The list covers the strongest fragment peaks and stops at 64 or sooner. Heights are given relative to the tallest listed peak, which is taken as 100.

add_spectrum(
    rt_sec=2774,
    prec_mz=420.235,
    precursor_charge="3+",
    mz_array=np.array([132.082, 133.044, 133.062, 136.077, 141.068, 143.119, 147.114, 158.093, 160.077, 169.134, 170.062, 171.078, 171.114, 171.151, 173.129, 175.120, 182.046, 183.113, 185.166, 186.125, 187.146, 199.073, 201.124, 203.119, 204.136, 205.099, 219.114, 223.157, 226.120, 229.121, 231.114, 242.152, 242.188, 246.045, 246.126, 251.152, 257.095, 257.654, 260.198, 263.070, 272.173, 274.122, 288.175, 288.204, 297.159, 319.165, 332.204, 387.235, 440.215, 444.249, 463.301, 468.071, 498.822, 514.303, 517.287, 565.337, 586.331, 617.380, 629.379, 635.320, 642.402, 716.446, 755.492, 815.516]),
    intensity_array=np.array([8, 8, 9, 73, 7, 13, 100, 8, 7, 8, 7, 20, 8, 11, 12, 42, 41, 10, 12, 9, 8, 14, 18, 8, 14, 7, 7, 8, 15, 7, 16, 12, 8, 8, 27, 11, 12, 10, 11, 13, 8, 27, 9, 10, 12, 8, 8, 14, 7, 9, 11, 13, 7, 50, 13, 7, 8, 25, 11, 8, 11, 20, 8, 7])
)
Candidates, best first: {"DM(ox)AGLLKPQAAK": 0.99}
Mods: oxidation on M2
Matched intensity: 29%
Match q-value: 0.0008
Observed mass: 1257.683 Da
Assignments:
ion	m/z
y1+	147.114
b2-CH4SO+	199.073
y2-NH3+	201.124
AGL internal	242.152
y5++	257.654
b2+	263.070
PQA internal	297.159
b5-CH4SO+	440.215
y9++	463.301
y10++	498.822
y5+	514.303
y6+	642.402
y7+	755.492

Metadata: Sampled organism(s): Bombyx mori. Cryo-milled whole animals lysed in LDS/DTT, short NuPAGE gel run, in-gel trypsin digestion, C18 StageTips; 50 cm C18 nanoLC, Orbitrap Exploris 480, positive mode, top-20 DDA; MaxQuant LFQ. The sample: material: whole animal; time: egg, freshly laid (white); stage: egg. Digestion: trypsin. Which instrument and fragmentation? Orbitrap Exploris 480 and HCD.